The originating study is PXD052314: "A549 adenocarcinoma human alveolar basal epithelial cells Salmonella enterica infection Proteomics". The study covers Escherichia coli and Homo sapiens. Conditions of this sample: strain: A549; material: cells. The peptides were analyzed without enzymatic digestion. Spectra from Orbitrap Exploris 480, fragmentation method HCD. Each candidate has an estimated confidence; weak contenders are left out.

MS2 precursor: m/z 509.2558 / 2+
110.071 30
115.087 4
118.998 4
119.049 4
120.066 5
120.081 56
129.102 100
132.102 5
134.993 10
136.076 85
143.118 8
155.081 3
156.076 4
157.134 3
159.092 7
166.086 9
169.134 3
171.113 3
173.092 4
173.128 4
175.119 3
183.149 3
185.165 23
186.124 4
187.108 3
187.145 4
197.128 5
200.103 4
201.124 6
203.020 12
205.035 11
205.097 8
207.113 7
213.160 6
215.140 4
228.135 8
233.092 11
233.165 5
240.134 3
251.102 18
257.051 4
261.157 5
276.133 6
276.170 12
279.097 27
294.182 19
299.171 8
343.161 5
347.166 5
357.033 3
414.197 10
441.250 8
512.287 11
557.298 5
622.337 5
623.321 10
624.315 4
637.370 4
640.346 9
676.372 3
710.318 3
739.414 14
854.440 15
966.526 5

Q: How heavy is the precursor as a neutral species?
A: Take the m/z, subtract 1.00728, multiply what remains by 2, and you get 1016.497 Da.

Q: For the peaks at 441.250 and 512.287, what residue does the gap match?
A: The two peaks differ by 71.037; this matches alanine (A), residue mass 71.037.

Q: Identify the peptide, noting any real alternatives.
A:
* YDVQAFKF (99%)

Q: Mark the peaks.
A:
ion	m/z
imm F	120.081
imm Y	136.076
y1	166.086
a2	251.102
y2-H2O	276.170
b2	279.097
y2	294.182
int. VQA	299.171
int. DVQ	343.161
int. DVQA	414.197
y3	441.250
y4	512.287
y5-NH3	623.321
y5	640.346
y6	739.414
y7	854.440

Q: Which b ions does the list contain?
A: b2.

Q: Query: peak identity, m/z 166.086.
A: The ion y1 accounts for m/z 166.086: the last residue (F), charge 1+.

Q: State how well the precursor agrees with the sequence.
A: Computed m/z 509.2556, giving +0.3 ppm error.